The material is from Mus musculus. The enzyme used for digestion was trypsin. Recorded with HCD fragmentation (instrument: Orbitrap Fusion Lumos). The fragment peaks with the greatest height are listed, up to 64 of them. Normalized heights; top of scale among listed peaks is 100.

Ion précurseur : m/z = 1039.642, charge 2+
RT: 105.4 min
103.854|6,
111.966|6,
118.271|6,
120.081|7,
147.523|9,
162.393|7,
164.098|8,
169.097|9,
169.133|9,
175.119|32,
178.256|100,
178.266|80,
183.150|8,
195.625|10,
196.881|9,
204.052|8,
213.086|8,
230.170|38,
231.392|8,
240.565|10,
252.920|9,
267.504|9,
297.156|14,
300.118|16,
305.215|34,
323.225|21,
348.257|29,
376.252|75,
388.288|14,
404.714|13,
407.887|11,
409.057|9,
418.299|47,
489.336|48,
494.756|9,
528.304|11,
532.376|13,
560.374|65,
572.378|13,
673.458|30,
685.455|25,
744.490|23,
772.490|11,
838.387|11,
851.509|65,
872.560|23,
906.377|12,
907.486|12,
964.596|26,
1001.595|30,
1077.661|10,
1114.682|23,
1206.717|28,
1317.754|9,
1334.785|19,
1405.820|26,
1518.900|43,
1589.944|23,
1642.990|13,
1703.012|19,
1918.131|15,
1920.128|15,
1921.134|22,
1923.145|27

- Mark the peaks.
  - internal AP, 169.097
- y1, 175.119
- internal PQA, 297.156
- whole tag, 305.215
- a1, 348.257
- b1, 376.252
- b2, 489.336
- a3, 532.376
- b3, 560.374
- b4, 673.458
- b5, 744.490
- y8, 851.509
- b6, 872.560
- y9, 964.596
- b7, 1001.595
- b8, 1114.682
- y11, 1206.717
- y12-NH3, 1317.754
- y12, 1334.785
- y13, 1405.820
- y14, 1518.900
- y15, 1589.944
- y16, 1703.012

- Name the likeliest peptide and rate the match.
  (tmtpro)-ALALAQEILPQAPIAVR 0.99

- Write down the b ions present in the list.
  b1, b2, b3, b4, b5, b6, b7 and b8.

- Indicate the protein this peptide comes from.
  Enoyl-CoA hydratase domain-containing protein 2, mitochondrial (Echdc2, Q3TLP5), residues 228 to 244.

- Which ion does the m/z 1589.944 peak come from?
  The ion at m/z 1589.944 is y15, corresponding to the last 15 residues (ALAQEILPQAPIAVR), charge 1+.